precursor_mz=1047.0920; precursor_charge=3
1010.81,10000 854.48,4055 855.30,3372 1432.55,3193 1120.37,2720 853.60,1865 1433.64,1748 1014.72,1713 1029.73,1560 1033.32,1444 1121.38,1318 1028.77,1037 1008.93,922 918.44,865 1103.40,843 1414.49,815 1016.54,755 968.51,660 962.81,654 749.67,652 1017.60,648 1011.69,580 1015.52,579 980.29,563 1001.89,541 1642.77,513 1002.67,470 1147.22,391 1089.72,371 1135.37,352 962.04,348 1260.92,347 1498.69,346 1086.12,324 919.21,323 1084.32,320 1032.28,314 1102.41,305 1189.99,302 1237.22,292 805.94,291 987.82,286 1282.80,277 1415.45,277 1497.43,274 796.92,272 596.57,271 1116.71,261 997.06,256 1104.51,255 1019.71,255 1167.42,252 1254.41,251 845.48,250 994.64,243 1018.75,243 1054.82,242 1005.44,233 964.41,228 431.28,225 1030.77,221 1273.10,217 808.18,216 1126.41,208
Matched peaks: no assignments
Peptide candidates: no peptide assigned
Measured neutral mass: 3138.254 Da

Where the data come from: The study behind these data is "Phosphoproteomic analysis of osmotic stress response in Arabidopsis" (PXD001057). The sample was obtained from Arabidopsis thaliana. Conditions of this sample: strain: Columbia-0; genotype: wild type; time: 10 d growth, 5 min treatment; medium: modified Murashige and Skoog liquid medium with 1% sucrose; extract: soluble fraction, phosphopeptides enriched by TiO2; fraction: SCX fraction 4. Note that the instrument was LTQ Orbitrap. Expect fragment mass errors of up to 0.5 m/z.